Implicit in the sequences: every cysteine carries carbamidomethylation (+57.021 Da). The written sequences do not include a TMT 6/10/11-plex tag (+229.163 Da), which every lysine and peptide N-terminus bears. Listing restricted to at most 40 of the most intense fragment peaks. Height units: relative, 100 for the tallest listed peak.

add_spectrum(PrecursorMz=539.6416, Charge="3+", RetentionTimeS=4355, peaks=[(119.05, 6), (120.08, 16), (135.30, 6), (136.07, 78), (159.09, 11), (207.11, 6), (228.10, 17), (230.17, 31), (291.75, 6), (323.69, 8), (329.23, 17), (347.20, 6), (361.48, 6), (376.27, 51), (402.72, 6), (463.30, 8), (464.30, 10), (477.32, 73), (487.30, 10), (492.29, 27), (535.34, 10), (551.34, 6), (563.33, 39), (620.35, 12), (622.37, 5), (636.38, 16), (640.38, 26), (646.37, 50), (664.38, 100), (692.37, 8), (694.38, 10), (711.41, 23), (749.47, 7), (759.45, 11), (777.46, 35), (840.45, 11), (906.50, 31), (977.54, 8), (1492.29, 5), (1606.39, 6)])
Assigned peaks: {"376.27": "y1 +K", "477.32": "y2 +T", "640.38": "y3 +Y", "711.41": "y4 +A", "840.45": "y5 +E", "329.23": "b1 +V", "492.29": "b2 +Y", "563.33": "b3 +A", "664.38": "b4 +T", "777.46": "b5 +L", "906.50": "b6 +E", "977.54": "b7 +A", "622.37": "y3-H2O", "347.20": "y4-H2O++", "646.37": "b4-H2O", "759.45": "b5-H2O", "464.30": "a2", "535.34": "a3", "636.38": "a4", "749.47": "a5", "136.07": "Y immonium", "230.17": "tag ion"}
Best match: VYATLEAYTK (0.99)
Molecular formula: C70[13C]8H123N13[15N]2O21
Calculated monoisotopic mass: 1615.9227 Da
Explained intensity: 81%
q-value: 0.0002
Protein: Retinoic acid receptor RXR-gamma (Rxrg, P28705)
Taxon: Mus musculus
Measured neutral mass: 1615.903 Da
Order taken from the database: none

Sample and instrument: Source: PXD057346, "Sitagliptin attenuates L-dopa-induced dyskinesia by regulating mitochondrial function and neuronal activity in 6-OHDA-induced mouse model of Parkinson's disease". The sample was taken from Mus musculus. The protease here was trypsin. Mass spectrometer Orbitrap Exploris 240, fragmentation HCD.